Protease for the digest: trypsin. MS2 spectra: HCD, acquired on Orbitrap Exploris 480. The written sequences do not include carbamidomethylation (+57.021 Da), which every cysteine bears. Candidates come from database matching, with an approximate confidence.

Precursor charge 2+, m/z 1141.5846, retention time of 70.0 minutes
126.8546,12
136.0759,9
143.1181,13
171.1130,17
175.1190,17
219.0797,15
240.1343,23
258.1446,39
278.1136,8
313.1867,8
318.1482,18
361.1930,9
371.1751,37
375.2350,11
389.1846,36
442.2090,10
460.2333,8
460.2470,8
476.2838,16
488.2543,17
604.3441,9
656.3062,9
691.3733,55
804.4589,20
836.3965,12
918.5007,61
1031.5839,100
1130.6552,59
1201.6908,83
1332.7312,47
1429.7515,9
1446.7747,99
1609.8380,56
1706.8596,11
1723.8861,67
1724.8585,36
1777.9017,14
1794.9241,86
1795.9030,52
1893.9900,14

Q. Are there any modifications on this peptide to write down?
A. The answer is no.

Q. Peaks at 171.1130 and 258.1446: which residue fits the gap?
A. The gap amounts to 87.0316; the matching residue is serine (S) at residue mass 87.0320.

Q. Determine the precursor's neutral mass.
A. Evaluating 2 × (m/z − 1.00728) gives 2281.155 Da.

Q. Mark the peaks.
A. 175.1190 [y1 +R]; 375.2350 [y3 +SL]; 476.2838 [y4 +T]; 604.3441 [y5 +Q]; 691.3733 [y6 +S]; 804.4589 [y7 +I]; 918.5007 [y8 +N]; 1031.5839 [y9 +L]; 1130.6552 [y10 +V]; 1201.6908 [y11 +A]; 1332.7312 [y12 +M]; 1446.7747 [y13 +N]; 1609.8380 [y14 +Y]; 1723.8861 [y15 +N]; 1794.9241 [y16 +A]; 1893.9900 [y17 +V]; 171.1130 [b2 +AV]; 258.1446 [b3 +S]; 389.1846 [b4 +M]; 488.2543 [b5 +V]; 836.3965 [b8 +ANY]; 1429.7515 [y13-NH3]; 1706.8596 [y15-NH3]; 1777.9017 [y16-NH3]; 240.1343 [b3-H2O]; 371.1751 [b4-H2O]; 656.3062 [b7-NH3]; 143.1181 [a2]; 361.1930 [a4]; 219.0797 [internal SM]; 278.1136 [internal NY]; 318.1482 [internal VSM]; 136.0759 [Y immonium]

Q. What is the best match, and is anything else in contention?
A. AVSMVANYNMAVLNISQTSLR
Match probability: 0.99

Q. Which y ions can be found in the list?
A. y1, y3, y4, y5, y6, y7, y8, y9, y10, y11, y12, y13, y14, y15, y16 and y17.